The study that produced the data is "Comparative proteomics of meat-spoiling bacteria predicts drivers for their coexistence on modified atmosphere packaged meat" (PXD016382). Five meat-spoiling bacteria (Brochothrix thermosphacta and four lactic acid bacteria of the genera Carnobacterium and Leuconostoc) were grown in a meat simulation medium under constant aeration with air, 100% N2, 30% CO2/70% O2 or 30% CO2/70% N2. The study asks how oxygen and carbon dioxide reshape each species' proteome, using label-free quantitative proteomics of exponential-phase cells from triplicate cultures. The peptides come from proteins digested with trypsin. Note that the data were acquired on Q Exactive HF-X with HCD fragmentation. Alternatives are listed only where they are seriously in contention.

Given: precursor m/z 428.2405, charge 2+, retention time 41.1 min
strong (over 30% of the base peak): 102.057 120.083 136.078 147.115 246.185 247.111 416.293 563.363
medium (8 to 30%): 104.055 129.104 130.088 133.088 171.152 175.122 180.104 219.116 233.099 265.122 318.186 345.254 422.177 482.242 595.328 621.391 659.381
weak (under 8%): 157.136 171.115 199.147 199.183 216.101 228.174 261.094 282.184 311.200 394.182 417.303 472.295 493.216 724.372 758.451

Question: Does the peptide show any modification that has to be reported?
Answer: No, none to report.

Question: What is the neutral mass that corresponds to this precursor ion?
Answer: 854.466 Da, calculated as (m/z − 1.00728) × 2.

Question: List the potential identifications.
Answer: EYFAVVK [0.99]

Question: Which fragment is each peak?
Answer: a_1 at 102.057 | imm F at 120.083 | y_1-H2O at 129.104 | y_1-NH3 at 130.088 | imm Y at 136.078 | y_1 at 147.115 | int AV at 171.115 | int VV-CO at 171.152 | int VV at 199.147 | int FA at 219.116 | y_2-H2O at 228.174 | y_2 at 246.185 | a_2 at 265.122 | y_5^2 at 282.184 | int FAV at 318.186 | y_3 at 345.254 | y_4 at 416.293 | b_3-H2O at 422.177 | b_4-H2O at 493.216 | y_5 at 563.363

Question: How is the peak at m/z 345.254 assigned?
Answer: The m/z 345.254 peak is y_3, meaning the last 3 residues (VVK), charge 1+.

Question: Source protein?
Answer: Serine acetyltransferase (cysE, A0A4R9CKV8, Carnobacterium divergens), residues 6 to 12.